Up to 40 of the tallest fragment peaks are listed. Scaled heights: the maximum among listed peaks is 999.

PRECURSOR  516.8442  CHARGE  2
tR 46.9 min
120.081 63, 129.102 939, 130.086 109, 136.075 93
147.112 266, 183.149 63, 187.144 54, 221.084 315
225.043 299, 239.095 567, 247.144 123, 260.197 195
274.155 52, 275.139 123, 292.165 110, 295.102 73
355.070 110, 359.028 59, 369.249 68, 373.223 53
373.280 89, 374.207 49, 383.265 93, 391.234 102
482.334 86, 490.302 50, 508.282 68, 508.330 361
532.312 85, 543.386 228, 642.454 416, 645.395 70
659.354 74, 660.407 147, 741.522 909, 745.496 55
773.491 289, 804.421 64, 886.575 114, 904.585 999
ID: KYVVGLIIK - very strong, 99%
PTMs: none | Formula: C51H89N11O11 | Monoisotopic mass: 1031.6743 Da | Precursor error: -0.4 ppm | Explained intensity: 73% | Cleavages seen: 7 of 8 | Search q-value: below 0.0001 | Species: Homo sapiens | Observed mass: 1031.674 Da | Stretches of unproven order: G5-L6
Annotation: 904.585: y8+ | 129.102: y1-H2O+ | 741.522: y7+ | 642.454: y6+ | 508.330: parent-NH3++ | 773.491: b7+ | 147.112: y1+ | 543.386: y5+ | 260.197: y2+ | 660.407: b6+ | 275.139: b2-NH3+ | 886.575: b8+ | 292.165: b2+ | 130.086: y1-NH3+ | 391.234: b3+ | 136.075: Imm-Y | 383.265: VGLI internal | 373.280: y3+ | 369.249: VVGL internal | 745.496: a7+ | 373.223: b3-H2O+ | 274.155: b2-H2O+ | 490.302: b4+ | 374.207: b3-NH3+

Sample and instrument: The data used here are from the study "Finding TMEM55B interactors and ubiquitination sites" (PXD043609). The biological material was derived from Homo sapiens. The sample: strain: U2OS; material: cells; genotype: overexpression of TMEM55B-GFP; extract: GFP immunoprecipitation, gel bands. enzyme=trypsin. Mass spectrometer: Orbitrap Fusion Lumos. Fragmentation method: HCD.